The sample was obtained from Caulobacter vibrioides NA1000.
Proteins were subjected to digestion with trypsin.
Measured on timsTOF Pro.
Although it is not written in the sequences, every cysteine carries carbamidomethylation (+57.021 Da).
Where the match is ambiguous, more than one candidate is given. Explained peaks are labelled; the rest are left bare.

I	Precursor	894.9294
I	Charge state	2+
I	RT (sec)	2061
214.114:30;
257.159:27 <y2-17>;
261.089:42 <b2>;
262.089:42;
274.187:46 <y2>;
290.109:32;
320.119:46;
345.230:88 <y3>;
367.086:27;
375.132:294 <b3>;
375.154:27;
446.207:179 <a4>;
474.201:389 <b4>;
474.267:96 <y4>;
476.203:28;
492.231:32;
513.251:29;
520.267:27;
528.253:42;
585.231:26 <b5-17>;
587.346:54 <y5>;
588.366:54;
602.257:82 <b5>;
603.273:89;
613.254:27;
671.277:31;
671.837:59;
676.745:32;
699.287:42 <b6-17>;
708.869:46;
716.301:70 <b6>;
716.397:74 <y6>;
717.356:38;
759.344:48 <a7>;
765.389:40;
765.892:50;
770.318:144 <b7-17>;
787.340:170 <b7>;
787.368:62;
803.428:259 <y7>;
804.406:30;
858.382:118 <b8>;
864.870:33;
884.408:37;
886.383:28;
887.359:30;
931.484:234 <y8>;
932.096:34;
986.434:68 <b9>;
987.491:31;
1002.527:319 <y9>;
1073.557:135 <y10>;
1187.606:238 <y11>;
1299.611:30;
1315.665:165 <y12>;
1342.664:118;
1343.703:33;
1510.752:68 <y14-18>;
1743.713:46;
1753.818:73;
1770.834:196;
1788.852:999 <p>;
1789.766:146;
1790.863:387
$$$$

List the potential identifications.
1. MENVQNAAQSELEAVR, 99%

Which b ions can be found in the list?
b2, b3, b4, b5, b6, b7, b8 and b9.

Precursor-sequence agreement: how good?
Using the theoretical m/z of 894.9309, one obtains an error of -1.7 ppm.

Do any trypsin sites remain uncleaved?
No missed cleavages.